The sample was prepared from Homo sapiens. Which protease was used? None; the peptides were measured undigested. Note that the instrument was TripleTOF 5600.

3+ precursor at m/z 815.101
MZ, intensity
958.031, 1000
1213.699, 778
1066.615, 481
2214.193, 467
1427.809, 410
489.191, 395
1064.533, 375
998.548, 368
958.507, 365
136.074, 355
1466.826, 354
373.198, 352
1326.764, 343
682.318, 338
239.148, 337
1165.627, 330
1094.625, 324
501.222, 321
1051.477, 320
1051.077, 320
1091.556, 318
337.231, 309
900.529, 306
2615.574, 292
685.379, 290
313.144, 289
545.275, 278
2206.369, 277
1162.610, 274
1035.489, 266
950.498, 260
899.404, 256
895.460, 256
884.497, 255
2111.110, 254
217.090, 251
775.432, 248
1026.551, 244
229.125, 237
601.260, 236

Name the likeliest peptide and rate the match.
LDNWDTLASTLSKVREQLGPVT (almost certain)

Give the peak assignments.
373.198 is y4, 998.548 is y9, 1213.699 is y11, 1326.764 is y12, 1427.809 is y13, 900.529 is y17++, 958.031 is y18++, 1051.077 is y19++, 1165.627 is y21++, 229.125 is b2, 1064.533 is b19++, 1162.610 is b21++, 2111.110 is b19-NH3

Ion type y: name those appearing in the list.
y4, y9, y11, y12, y13, y17, y18, y19 and y21.

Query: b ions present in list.
b2, b19 and b21.

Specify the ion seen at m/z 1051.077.
The peak at m/z 1051.077 is the ion y19++, which here means the last 19 residues (WDTLASTLSKVREQLGPVT), charge 2+.